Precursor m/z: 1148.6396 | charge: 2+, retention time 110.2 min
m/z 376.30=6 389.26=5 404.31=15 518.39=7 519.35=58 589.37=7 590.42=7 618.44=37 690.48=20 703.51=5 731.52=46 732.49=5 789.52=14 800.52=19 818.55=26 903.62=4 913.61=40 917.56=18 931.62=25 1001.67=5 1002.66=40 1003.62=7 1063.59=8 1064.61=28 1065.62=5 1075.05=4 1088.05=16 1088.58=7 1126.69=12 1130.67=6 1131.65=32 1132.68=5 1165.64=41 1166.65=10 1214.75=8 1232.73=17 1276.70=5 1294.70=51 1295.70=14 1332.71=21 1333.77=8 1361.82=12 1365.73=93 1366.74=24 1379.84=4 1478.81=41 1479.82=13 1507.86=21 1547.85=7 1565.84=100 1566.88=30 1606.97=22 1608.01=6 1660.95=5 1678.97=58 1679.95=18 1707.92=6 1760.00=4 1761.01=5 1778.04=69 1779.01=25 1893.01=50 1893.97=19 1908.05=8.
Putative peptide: (tmtpro)-VDVLSLAETFQVTAETIR
How sure: 0.99
Formula: C96[13C]7H171N23[15N]2O33
Matched intensity: 91%
Protein match: Lactose phosphotransferase system repressor (KY5_3406c, A0A291QAE9)
Neutral mass: 2295.265 Da
Stretches of unproven order: T16-R18
Ions assigned: 1565.84 -> y14, 1365.73 -> y12, 1778.04 -> y16, 519.35 -> b2, 1678.97 -> y15, 1294.70 -> y11, 1893.01 -> y17, 731.52 -> b4, 1478.81 -> y13, 1165.64 -> y10, 1002.66 -> b7, 913.61 -> b6-H2O, 618.44 -> b3, 1131.65 -> b8, 1566.88 -> y14 M+1, 1064.61 -> y9, 818.55 -> b5, 931.62 -> b6, 1366.74 -> y12 M+1, 1606.97 -> b12, 1507.86 -> b11, 690.48 -> y6, 1893.97 -> y17 M+1, 800.52 -> b5-H2O, 1679.95 -> y15 M+1, 917.56 -> y8, 1232.73 -> b9, 404.31 -> b1, 789.52 -> y7, 1295.70 -> y11 M+1, 1479.82 -> y13 M+1, 1361.82 -> b10-H2O, 1166.65 -> y10 M+1, 1214.75 -> b9-H2O, 1908.05 -> b15, 589.37 -> y5, 1547.85 -> y14-H2O, 1003.62 -> b7 M+1, 518.39 -> y4, 1707.92 -> b13, 1608.01 -> b12 M+1, 376.30 -> a1, 389.26 -> y3, 1065.62 -> y9 M+1, 1660.95 -> y15-H2O, 732.49 -> b4 M+1, 1276.70 -> y11-H2O, 703.51 -> a4, 1132.68 -> b8 M+1, 1379.84 -> b10, 903.62 -> a6, 1760.00 -> y16-H2O

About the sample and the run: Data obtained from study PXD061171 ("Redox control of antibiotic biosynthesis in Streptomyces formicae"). organism=Streptomyces formicae. Sample details: material: whole-cell biomass; medium: SFM agar; time: 5 days growth. For digestion, trypsin was used. Mass spectrometer: Orbitrap Eclipse. Fragmentation method: CID. Fragment m/z values are accurate only to about 0.5.